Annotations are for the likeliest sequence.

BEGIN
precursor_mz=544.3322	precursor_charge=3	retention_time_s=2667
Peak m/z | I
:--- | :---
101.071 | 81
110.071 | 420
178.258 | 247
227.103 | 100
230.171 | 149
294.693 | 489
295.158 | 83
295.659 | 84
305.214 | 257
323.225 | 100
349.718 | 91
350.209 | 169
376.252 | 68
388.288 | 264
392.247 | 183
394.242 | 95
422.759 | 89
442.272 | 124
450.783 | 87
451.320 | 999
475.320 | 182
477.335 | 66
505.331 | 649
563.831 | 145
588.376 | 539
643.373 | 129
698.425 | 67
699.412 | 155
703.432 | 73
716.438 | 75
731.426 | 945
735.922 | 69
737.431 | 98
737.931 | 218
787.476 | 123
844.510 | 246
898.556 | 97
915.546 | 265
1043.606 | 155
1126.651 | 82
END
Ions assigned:
101.07	Q immonium
110.07	H immonium
227.10	internal PE
294.69	y2(2+)
305.21	cleaved tag
350.21	y3-NH3(2+)
392.25	b1
394.24	y4(2+)
442.27	y5-NH3(2+)
450.78	y5(2+)
451.32	y1
477.34	a2
505.33	b2
563.83	y7(2+)
588.38	y2
698.43	y3-H2O
699.41	y3-NH3
703.43	a4
716.44	y3
731.43	b4
787.48	y4
844.51	b5
915.55	b6
1043.61	b7
1126.65	y7
Match: (tmtpro)-SLPELAQHK(tmtpro)
How sure: 0.99
Could also be: n/a
Mods: a TMTpro tag on the N-terminus and a TMTpro tag on K9
Elemental formula: C61[13C]14H125N15[15N]4O20
Calculated monoisotopic mass: 1629.9699 Da
Precursor mass error: +3.0 ppm
Intensity explained: 77%
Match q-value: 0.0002
Source protein: BLOC-1-related complex subunit 8 (Borcs8, Q9D6Y4)
Taxon: Mus musculus

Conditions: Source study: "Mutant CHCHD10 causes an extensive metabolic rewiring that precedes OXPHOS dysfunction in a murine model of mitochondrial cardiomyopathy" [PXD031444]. Organism of origin: Mus musculus. Recorded for this sample: material: heart. Digestion enzyme: trypsin. Precursors were fragmented using HCD; instrument: Orbitrap Fusion Lumos.